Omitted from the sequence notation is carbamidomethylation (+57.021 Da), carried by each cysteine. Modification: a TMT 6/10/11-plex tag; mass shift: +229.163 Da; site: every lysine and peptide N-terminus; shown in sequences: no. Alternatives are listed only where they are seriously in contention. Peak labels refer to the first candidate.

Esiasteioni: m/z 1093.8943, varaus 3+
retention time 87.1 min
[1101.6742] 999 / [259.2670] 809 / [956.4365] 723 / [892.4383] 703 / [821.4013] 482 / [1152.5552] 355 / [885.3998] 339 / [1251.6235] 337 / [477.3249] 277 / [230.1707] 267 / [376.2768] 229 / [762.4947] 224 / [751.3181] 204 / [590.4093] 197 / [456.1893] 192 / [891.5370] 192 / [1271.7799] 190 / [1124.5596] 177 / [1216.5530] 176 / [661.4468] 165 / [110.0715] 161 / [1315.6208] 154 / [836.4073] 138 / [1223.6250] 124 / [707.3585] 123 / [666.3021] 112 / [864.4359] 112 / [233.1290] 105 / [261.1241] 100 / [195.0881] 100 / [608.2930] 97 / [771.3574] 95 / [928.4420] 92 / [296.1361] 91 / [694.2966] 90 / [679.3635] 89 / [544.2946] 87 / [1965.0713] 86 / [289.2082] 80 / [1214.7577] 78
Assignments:
376.28,y1
477.32,y2
590.41,y3
661.45,y4
762.49,y5
891.54,y6
1101.67,y8
1214.76,y9
1271.78,y10
1965.07,y16
608.29,b4
771.36,b5
885.40,b6
956.44,b7
1216.55,b9
1315.62,b10
544.29,b4-CH4SO
707.36,b5-CH4SO
821.40,b6-CH4SO
892.44,b7-CH4SO
1152.56,b9-CH4SO
1251.62,b10-CH4SO
289.21,a1
928.44,a7
195.09,HG internal
233.13,PY-CO internal
261.12,PY internal
296.14,THG internal
456.19,PGWD internal
694.30,PGWDTH internal
110.07,Imm-H
230.17,whole tag
First choice: SM[Oxidation]SGYNAPYVPGWDTHGLPIETALTK 99%
Mass error: -2.3 ppm; Bond coverage: 15 of 25; Organism: Bacillus subtilis; Neutral mass: 3278.661 Da; Stretches of unproven order: S1-G4, P8-Y9, P11-H16, P19-I20

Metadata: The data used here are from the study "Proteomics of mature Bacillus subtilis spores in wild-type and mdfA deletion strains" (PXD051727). The sample was prepared from Bacillus subtilis PY79. Sample conditions: strain: PY79; material: mature spores; extract: high pH reversed-phase peptide fraction; fraction: 5. Protease: trypsin. What were the spectra measured on? Orbitrap Fusion.